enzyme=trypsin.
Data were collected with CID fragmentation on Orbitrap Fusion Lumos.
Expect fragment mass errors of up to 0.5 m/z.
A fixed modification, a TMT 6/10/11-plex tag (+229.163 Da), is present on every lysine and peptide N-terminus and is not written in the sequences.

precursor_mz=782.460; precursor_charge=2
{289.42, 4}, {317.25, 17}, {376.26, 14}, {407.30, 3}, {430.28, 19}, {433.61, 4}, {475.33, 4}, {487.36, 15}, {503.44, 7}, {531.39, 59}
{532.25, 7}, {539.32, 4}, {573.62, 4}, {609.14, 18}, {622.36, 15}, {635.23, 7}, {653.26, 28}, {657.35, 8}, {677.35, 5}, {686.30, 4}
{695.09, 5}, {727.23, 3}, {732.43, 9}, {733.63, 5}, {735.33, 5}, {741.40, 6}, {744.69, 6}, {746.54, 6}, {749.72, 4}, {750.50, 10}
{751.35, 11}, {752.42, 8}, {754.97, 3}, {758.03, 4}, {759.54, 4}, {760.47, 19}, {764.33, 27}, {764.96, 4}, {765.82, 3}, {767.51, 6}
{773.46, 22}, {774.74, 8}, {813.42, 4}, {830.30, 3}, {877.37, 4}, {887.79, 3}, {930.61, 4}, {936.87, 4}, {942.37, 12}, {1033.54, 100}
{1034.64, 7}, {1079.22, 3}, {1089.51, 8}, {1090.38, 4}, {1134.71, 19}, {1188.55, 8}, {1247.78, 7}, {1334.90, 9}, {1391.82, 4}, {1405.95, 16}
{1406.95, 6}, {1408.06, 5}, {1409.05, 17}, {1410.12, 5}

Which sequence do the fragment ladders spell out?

Taking the precursor at m/z 782.460 with its charge of 2+, we get a neutral mass of 1562.905 Da.

y series from the C-terminal end, starting value H2O + H+ (19.018):
y1 376.26: +357.24 = K(+229.16)
y2 475.33: +99.07 = V
y3 622.36: +147.03 = F
y4 751.35: +128.99 = E
y? 1033.54: +282.19 = an unread stretch
y? 1134.71: +101.17 = T
y? 1247.78: +113.07 = L/I
Subtract the last y ion from the whole peptide (MH+): 316.13 = S with the terminal +229.16

b series, N-terminal end first, starting from the mass of a proton (1.007):
b1 317.25: +316.24 = S with the terminal +229.16
b2 430.28: +113.03 = L/I
b3 531.39: +101.11 = T
b? 813.42: +282.03 = an unread stretch
b? 942.37: +128.95 = E
b? 1089.51: +147.14 = F
b? 1188.55: +99.04 = V
From the last b ion up to MH+ less water: 357.35 = K(+229.16)

Combined: SLT(282.03 Da)EFVK. These steps give only the mass of each gap. Mass does not tell L from I, so L stands for either.

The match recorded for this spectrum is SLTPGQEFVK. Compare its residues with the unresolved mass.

282.03 = PGQ (calculated 282.133)
The whole peptide comes to 1562.907 Da, against 1562.905 measured.

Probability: 99%
Fragment matches: y1+ +K = 376.26 | y2+ +V = 475.33 | y3+ +F = 622.36 | y4+ +E = 751.35 | y7+ +PGQ = 1033.54 | y8+ +T = 1134.71 | y9+ +L = 1247.78 | b1+ +S = 317.25 | b2+ +L = 430.28 | b3+ +T = 531.39 | b6+ +PGQ = 813.42 | b7+ +E = 942.37 | b8+ +F = 1089.51 | b9+ +V = 1188.55 | a3+ = 503.44 | a5+ = 657.35 | precursor-H2O++ = 773.46 | b3+ M+1 = 532.25 | y7+ M+1 = 1034.64 | b8+ M+1 = 1090.38